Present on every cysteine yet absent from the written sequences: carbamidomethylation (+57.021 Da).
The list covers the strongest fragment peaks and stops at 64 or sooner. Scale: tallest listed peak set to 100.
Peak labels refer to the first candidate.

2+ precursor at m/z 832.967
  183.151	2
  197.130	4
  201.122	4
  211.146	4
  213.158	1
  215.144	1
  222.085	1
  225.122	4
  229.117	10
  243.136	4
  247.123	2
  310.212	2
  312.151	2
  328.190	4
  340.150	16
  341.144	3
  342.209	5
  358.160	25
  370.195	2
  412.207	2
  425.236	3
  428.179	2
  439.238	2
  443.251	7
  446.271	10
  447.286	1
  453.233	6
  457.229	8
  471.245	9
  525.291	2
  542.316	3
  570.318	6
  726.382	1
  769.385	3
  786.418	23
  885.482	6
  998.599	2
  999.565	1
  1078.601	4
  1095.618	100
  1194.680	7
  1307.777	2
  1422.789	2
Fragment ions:
446.271,y4
786.418,y7
885.482,y8
443.251,y8++
1095.618,y10
1194.680,y11
1307.777,y12
1422.789,y13
243.136,b2
358.160,b3
471.245,b4
570.318,b5
342.209,y3-NH3
769.385,y7-NH3
1078.601,y10-NH3
225.122,b2-H2O
340.150,b3-H2O
453.233,b4-H2O
542.316,a5
183.151,internal PI-CO
197.130,internal VP
201.122,internal SL
211.146,internal PI
213.158,internal LV
229.117,internal LD
310.212,internal LVP
328.190,internal DLV
341.144,internal PQD
428.179,internal PQDS
Proposed peptide: ELDLVPIVPQDSLAR
Probability: 99%
Modified residues: none | Monoisotopic mass: 1663.9145 Da | Intensity explained: 90% | Bonds covered: 7 of 14 | Source protein: Ferritin (FER1, A0A1S2XL47) | Protein positions: 66-80

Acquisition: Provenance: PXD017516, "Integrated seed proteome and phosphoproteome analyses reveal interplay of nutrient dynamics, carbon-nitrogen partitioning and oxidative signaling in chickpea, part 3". Sample from Cicer arietinum. Proteolysis: trypsin. Measurements were performed with TripleTOF 6600 as the instrument.